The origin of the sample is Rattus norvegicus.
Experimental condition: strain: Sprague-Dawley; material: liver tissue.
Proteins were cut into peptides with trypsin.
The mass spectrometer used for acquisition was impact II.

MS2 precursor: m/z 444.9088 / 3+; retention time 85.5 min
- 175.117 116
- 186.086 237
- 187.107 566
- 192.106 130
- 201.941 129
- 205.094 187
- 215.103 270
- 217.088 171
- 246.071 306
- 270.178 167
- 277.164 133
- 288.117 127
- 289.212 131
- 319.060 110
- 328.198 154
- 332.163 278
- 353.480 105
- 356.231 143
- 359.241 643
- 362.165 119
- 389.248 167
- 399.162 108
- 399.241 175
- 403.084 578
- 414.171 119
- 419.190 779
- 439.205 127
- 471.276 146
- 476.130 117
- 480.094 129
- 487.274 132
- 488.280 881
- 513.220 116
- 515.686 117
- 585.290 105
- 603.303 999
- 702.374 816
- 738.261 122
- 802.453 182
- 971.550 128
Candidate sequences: {"DVFGIVVDEAIR": 0.99}
Mods: none | Elemental formula: C60H97N15O19 | Precursor mass error: -3.0 ppm | Cleavages seen: 8 of 11 | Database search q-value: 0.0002 | Precursor neutral mass: 1331.705 Da | Stretches of unproven order: D1-V2, I5-V6, A10-I11
Fragment assignments: 175.117 [y1], 359.241 [y3], 488.280 [y4], 603.303 [y5], 702.374 [y6], 971.550 [y9], 215.103 [b2], 362.165 [b3], 419.190 [b4], 585.290 [y5-H2O], 187.107 [a2], 205.094 [int FG], 270.178 [int GIV]